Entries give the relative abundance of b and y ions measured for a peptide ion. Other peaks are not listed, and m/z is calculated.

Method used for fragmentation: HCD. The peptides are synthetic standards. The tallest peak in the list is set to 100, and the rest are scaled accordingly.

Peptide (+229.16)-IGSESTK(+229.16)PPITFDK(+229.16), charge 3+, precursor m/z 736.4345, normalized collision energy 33
• 343.254 ... 20 b(1)
• 376.276 ... 49 y(1)
• 400.276 ... 3 b(2)
• 487.308 ... 4 b(3)
• 491.303 ... 11 y(2)
• 523.808 ... 40 y(7)^2
• 581.348 ... 100 b(7)^2
• 616.350 ... 11 b(4)
• 629.874 ... 9 b(8)^2
• 638.371 ... 11 y(3)
• 702.437 ... 9 y(8)^2
• 734.942 ... 35 b(10)^2
• 739.419 ... 29 y(4)
• 785.466 ... 6 b(11)^2
• 796.477 ... 9 y(10)^2
• 804.430 ... 7 b(6)
• 852.503 ... 5 y(5)
• 859.000 ... 4 b(12)^2
• 904.514 ... 5 y(12)^2
• 916.514 ... 25 b(13)^2
• 933.025 ... 24 y(13)^2
• 949.556 ... 19 y(6)
• 1046.608 ... 52 y(7)
• 1161.688 ... 15 b(7)

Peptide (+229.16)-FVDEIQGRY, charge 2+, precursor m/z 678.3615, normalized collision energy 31
• 182.081 ... 7 y(1)
• 338.182 ... 2 y(2)
• 377.239 ... 37 b(1)
• 395.204 ... 7 y(3)
• 476.307 ... 19 b(2)
• 523.262 ... 8 y(4)
• 587.825 ... 47 b(8)^2
• 591.334 ... 100 b(3)
• 636.346 ... 26 y(5)
• 720.377 ... 56 b(4)
• 765.389 ... 61 y(6)
• 833.461 ... 30 b(5)
• 880.416 ... 14 y(7)
• 961.519 ... 15 b(6)
• 979.484 ... 20 y(8)
• 1018.541 ... 7 b(7)

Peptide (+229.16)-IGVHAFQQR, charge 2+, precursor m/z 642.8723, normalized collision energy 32
• 175.119 ... 65 y(1)
• 318.705 ... 12 b(4)^2
• 343.254 ... 52 b(1)
• 354.224 ... 16 b(5)^2
• 400.276 ... 24 b(2)
• 427.758 ... 10 b(6)^2
• 431.236 ... 8 y(3)
• 491.787 ... 25 b(7)^2
• 499.344 ... 43 b(3)
• 555.817 ... 15 b(8)^2
• 578.305 ... 57 y(4)
• 636.403 ... 24 b(4)
• 649.342 ... 27 y(5)
• 707.440 ... 18 b(5)
• 786.401 ... 48 y(6)
• 854.509 ... 17 b(6)
• 885.469 ... 17 y(7)
• 942.490 ... 100 y(8)
• 982.567 ... 13 b(7)
• 1110.626 ... 28 b(8)

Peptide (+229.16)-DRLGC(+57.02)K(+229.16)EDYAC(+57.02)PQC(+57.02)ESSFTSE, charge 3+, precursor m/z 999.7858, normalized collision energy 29
• 148.060 ... 18 y(1)
• 235.092 ... 38 y(2)
• 251.153 ... 4 b(2)^2
• 336.140 ... 15 y(3)
• 345.197 ... 14 b(1)
• 483.209 ... 4 y(4)
• 501.298 ... 3 b(2)
• 570.241 ... 1 y(5)
• 594.850 ... 2 b(6)^2
• 614.382 ... 1 b(3)
• 657.273 ... 1 y(6)
• 659.371 ... 9 b(7)^2
• 716.885 ... 100 b(8)^2
• 798.416 ... 10 b(9)^2
• 833.935 ... 15 b(10)^2
• 913.950 ... 17 b(11)^2
• 946.346 ... 2 y(8)
• 962.477 ... 2 b(12)^2
• 1026.506 ... 15 b(13)^2
• 1106.521 ... 2 b(14)^2
• 1171.042 ... 10 b(15)^2
• 1214.558 ... 6 b(16)^2
• 1258.074 ... 8 b(17)^2
• 1327.080 ... 2 y(20)^2
• 1331.609 ... 4 b(18)^2
• 1432.762 ... 3 b(8)
• 1666.862 ... 1 b(10)

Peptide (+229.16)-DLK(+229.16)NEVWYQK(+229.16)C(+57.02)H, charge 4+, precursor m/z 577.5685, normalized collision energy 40
• 156.077 ... 49 y(1)
• 316.107 ... 11 y(2)
• 337.186 ... 3 y(3)^2
• 345.197 ... 12 b(1)
• 408.273 ... 14 b(3)^2
• 458.281 ... 3 b(2)
• 465.295 ... 28 b(4)^2
• 482.747 ... 4 y(5)^2
• 529.816 ... 100 b(5)^2
• 579.350 ... 55 b(6)^2
• 664.722 ... 6 b(10)^3
• 672.390 ... 14 b(7)^2
• 673.365 ... 11 y(3)
• 718.066 ... 2 b(11)^3
• 753.922 ... 4 b(8)^2
• 801.424 ... 5 y(4)
• 817.951 ... 3 b(9)^2
• 964.487 ... 4 y(5)
• 1058.625 ... 2 b(5)
• 1150.567 ... 2 y(6)
• 1157.693 ... 2 b(6)

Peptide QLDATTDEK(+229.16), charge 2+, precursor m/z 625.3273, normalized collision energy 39
• 242.150 ... 18 b(2)
• 357.177 ... 13 b(3)
• 376.276 ... 59 y(1)
• 428.214 ... 4 b(4)
• 505.318 ... 100 y(2)
• 620.345 ... 67 y(3)
• 721.393 ... 91 y(4)
• 822.441 ... 54 y(5)
• 893.478 ... 24 y(6)
• 1008.505 ... 46 y(7)

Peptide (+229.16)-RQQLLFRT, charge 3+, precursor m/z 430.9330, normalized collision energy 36
• 120.066 ... 13 y(1)
• 193.639 ... 24 b(1)^2
• 257.669 ... 13 b(2)^2
• 276.167 ... 10 y(2)
• 321.698 ... 34 b(3)^2
• 378.240 ... 52 b(4)^2
• 386.271 ... 22 b(1)
• 423.235 ... 62 y(3)
• 434.782 ... 65 b(5)^2
• 508.316 ... 35 b(6)^2
• 514.330 ... 55 b(2)
• 536.319 ... 100 y(4)
• 642.388 ... 7 b(3)
• 649.403 ... 31 y(5)
• 755.473 ... 17 b(4)
• 777.462 ... 10 y(6)
• 868.557 ... 16 b(5)
• 905.520 ... 11 y(7)